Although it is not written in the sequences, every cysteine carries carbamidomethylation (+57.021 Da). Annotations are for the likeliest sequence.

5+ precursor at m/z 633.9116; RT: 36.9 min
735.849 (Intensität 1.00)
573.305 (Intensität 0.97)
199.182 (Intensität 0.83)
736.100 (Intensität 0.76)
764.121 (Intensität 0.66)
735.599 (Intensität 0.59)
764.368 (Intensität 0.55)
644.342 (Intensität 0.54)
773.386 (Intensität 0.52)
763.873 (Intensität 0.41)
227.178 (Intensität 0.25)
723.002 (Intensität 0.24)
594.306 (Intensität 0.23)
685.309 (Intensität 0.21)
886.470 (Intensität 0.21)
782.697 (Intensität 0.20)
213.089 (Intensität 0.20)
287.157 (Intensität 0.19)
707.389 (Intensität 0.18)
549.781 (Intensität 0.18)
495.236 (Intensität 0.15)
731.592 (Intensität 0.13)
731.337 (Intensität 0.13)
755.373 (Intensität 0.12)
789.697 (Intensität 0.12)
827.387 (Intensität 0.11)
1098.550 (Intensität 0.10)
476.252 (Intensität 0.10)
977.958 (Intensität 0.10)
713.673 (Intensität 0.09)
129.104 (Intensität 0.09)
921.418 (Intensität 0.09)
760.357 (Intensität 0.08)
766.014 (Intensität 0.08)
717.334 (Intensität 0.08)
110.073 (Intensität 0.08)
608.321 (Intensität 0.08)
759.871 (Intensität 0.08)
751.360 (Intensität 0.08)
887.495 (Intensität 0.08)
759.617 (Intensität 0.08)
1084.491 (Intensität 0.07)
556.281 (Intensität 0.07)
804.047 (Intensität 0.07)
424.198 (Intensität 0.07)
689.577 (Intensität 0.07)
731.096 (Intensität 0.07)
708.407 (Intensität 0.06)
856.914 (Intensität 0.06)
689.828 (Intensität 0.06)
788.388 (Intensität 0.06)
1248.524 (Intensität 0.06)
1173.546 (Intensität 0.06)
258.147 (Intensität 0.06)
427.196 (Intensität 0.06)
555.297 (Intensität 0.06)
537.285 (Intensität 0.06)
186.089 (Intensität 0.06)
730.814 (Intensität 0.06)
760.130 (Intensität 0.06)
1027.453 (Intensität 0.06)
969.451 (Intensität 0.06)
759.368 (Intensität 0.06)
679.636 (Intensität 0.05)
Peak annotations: 476.252: y4, 573.305: y5, 287.157: y5^2, 644.342: y6, 773.386: y7, 886.470: y8, 1098.550: y10, 549.781: y10^2, 788.388: y14^2, 1173.546: y20^2, 782.697: y20^3, 227.178: b2, 129.104: y1-18, 258.147: y2-17, 555.297: y5-18, 556.281: y5-17, 755.373: y7-18, 199.182: a2, 424.198: int(GQTH), 427.196: int(PSNQ), 110.073: H immonium
Possible identities: {"ILGQTHAVPYEEDHYAKDPDIEAPSNQK": 0.90}
Mods: none
Theoretical neutral mass: 3164.5051 Da
Precursor mass error: +5.2 ppm
Protein: Sterile alpha motif domain-containing protein 7 (SAMD7, Q7Z3H4)
Protein positions: 209-236
Taxon: Homo sapiens
Observed mass: 3164.522 Da
Order not fixed by the main ion series: G3-V8, P9-H14, Y15-D18, P19-D20, S25-K28

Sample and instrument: The sample derives from Homo sapiens. Protein cleavage by trypsin. The peptide ions were fragmented by HCD.